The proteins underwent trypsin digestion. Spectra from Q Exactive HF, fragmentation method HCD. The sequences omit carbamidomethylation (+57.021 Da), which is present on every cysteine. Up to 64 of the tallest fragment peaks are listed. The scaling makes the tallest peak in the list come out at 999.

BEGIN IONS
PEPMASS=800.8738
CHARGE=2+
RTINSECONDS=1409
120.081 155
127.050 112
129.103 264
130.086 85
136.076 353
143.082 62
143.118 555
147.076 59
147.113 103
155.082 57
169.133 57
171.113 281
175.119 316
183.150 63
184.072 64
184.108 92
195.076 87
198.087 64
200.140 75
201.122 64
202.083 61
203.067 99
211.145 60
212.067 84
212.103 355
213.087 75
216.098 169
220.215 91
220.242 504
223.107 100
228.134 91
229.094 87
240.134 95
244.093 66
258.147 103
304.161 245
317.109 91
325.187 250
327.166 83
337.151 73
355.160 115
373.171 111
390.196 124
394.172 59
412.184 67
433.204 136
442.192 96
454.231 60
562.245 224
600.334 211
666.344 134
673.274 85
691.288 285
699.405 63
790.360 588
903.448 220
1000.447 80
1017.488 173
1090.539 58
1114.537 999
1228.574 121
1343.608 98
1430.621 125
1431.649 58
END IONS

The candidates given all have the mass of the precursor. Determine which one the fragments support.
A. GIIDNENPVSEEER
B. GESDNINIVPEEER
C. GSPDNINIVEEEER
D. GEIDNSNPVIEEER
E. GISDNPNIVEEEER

Choose E, GISDNPNIVEEEER. Number of matched b and y ions: 6 for A, 4 for B, 8 for C, 4 for D and 15 for E.

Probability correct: 0.99
What each peak is: a2 143.12; b2 171.11; y1 175.12; int(NP-28) 184.11; int(NI-28) 200.14; int(IS) 201.12; int(SD) 203.07; int(NP) 212.10; int(NI) 228.13; b3-18 240.13; b3 258.15; y2 304.16; int(SDN) 317.11; int(PNI) 325.19; b4-18 355.16; b4 373.17; y3 433.20; y4 562.25; y5-18 673.27; y5 691.29; y6 790.36; y7 903.45; y8-17 1000.45; y8 1017.49; y9 1114.54; y10 1228.57; y11 1343.61; y12 1430.62